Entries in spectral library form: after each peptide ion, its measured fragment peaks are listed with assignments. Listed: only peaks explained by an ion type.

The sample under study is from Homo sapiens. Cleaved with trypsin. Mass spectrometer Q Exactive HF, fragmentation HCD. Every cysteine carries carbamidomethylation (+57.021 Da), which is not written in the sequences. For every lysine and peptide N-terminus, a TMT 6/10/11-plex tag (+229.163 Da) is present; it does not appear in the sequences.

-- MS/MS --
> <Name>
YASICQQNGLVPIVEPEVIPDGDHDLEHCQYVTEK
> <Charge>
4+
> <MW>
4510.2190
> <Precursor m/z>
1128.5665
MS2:
110.072/15% "imm H"
133.043/19% "imm C(cam)"
172.072/14% "internal-NG"
183.149/83% "internal-PI-CO"
199.108/19% "internal-EP-CO"
211.144/82% "internal-PI"
227.103/65% "internal-EP"
229.118/14% "internal-VE"
230.170/53% "tag ion"
285.155/11% "internal-NGL"
289.096/23% "internal-CQ"
300.130/13% "internal-QNG"
310.212/37% "internal-LVP"
326.171/58% "internal-VEP"
376.276/40% "y1"
393.234/17% "b1"
439.255/48% "internal-PIVE"
455.214/9% "internal-VEPE"
464.271/24% "b2"
505.318/13% "y2"
533.292/12% "b3-H2O"
551.303/64% "b3"
606.366/36% "y3"
636.392/14% "a4"
637.221/13% "internal-PDGDHD"
646.376/27% "b4-H2O"
664.386/100% "b4"
665.350/9% "internal-PIVEPE"
705.434/19% "y4"
796.423/14% "a5"
824.417/65% "b5"
868.498/16% "y5"
894.432/10% "y12++"
952.477/41% "b6"
980.457/11% "y14++"
996.555/9% "y6"
1080.534/19% "b7"
1086.496/14% "y16++"
1156.587/18% "y7"
1194.579/9% "b8"
1251.598/23% "b9"
1293.647/17% "y8"
1336.688/11% "a10"
1364.683/16% "b10"
1365.687/17% "b10 iso1"
1463.751/12% "b11"
Confidence: 99%

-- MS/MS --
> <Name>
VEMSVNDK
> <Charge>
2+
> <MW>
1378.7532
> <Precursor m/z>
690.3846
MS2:
230.170/100% "tag ion"
301.243/12% "a1"
329.238/11% "b1"
376.275/36% "y1"
430.286/5% "a2"
458.281/19% "b2"
491.302/3% "y2"
561.327/3% "a3"
589.321/9% "b3"
605.346/7% "y3"
648.358/3% "a4"
676.353/11% "b4"
687.387/4% "y4-NH3"
704.413/3% "y4"
747.424/3% "a5"
775.421/4% "b5"
791.446/5% "y5"
889.464/4% "b6"
922.487/4% "y6"
1004.492/8% "b7"
1051.528/5% "y7"
Confidence: 99%

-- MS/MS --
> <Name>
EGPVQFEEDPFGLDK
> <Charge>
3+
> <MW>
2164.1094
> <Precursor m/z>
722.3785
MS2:
120.081/81% "imm F"
185.092/5% "internal-DP-CO"
213.087/8% "internal-DP"
217.134/40% "internal-PF-CO"
227.066/4% "internal-ED-H2O"
230.170/63% "tag ion"
241.082/17% "internal-EE-H2O"
245.077/7% "internal-ED"
245.128/12% "internal-PF"
249.123/12% "internal-FE-CO"
259.092/4% "internal-EE"
259.108/4% "internal-FE-H2O"
277.118/14% "internal-FE"
302.150/14% "internal-PFG"
331.218/10% "a1"
359.213/27% "b1"
376.276/100% "y1"
416.234/40% "b2"
491.303/46% "y2"
513.287/12% "b3"
584.361/46% "a4"
604.387/20% "y3"
612.356/61% "b4"
661.408/62% "y4"
712.419/18% "a5"
740.414/72% "b5"
808.477/24% "y5"
859.487/9% "a6"
887.481/13% "b6"
905.530/30% "y6"
1016.525/8% "b7"
1260.594/14% "b9"
Confidence: 99%

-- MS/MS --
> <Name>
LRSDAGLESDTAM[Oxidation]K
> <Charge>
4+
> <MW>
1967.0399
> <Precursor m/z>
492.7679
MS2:
230.170/100% "tag ion"
351.211/24% "b4++"
376.276/91% "y1"
415.240/21% "b6++"
459.313/47% "y2-CH4SO"
471.782/18% "b7++"
523.311/16% "y2"
530.350/11% "y3-CH4SO"
536.304/28% "b8++"
637.333/31% "b10++"
755.427/10% "b5-NH3"
812.446/10% "b6-NH3"
829.472/12% "b6"
Confidence: 99%

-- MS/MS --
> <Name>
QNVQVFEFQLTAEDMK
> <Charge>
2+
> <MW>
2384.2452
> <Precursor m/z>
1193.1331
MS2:
120.081/14% "imm F"
186.124/3% "internal-NV-CO"
214.119/4% "internal-NV"
228.134/4% "internal-VQ"
230.170/100% "tag ion"
249.124/3% "internal-FE-CO"
276.134/6% "internal-FQ"
277.118/8% "internal-FE"
330.234/20% "a1"
342.177/3% "internal-NVQ"
358.228/50% "b1"
376.276/30% "y1"
405.177/3% "internal-EFQ"
444.277/22% "a2"
472.272/81% "b2"
507.316/77% "y2"
543.346/45% "a3"
571.340/43% "b3"
622.343/15% "y3"
671.404/20% "a4"
682.373/6% "b4-NH3"
699.399/91% "b4"
751.385/12% "y4"
770.471/10% "a5"
798.467/34% "b5"
822.423/18% "y5"
917.545/3% "a6"
923.471/17% "y6"
928.509/3% "b6-NH3"
945.535/15% "b6"
1036.554/11% "y7"
1046.582/5% "a7"
1074.578/18% "b7"
1147.585/4% "y8-NH3"
1164.611/5% "y8"
1221.646/8% "b8"
1311.683/7% "y9"
1349.711/7% "b9"
1440.723/5% "y10"
1587.790/5% "y11"
Confidence: 99%

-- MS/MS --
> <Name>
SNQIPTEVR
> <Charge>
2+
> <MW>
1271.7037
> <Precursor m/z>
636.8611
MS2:
112.087/7% "imm R-NH3"
158.092/17% "y1-NH3"
175.119/62% "y1"
181.097/12% "internal-PT-H2O"
199.108/9% "internal-PT"
230.170/68% "tag ion"
243.109/6% "internal-NQ"
257.161/13% "y2-NH3"
274.187/75% "y2"
289.207/6% "a1"
310.140/14% "internal-PTE-H2O"
317.202/12% "b1"
328.150/15% "internal-PTE"
403.251/5% "a2"
427.219/9% "internal-PTEV"
431.245/22% "b2"
531.309/28% "a3"
541.298/6% "b3-H2O"
559.304/100% "b3"
584.304/18% "y5-NH3"
601.331/31% "y5"
644.393/24% "a4"
672.388/51% "b4"
714.414/8% "y6"
870.489/6% "b6"
956.515/10% "y8"
971.538/5% "a7"
999.531/11% "b7"
Confidence: 99%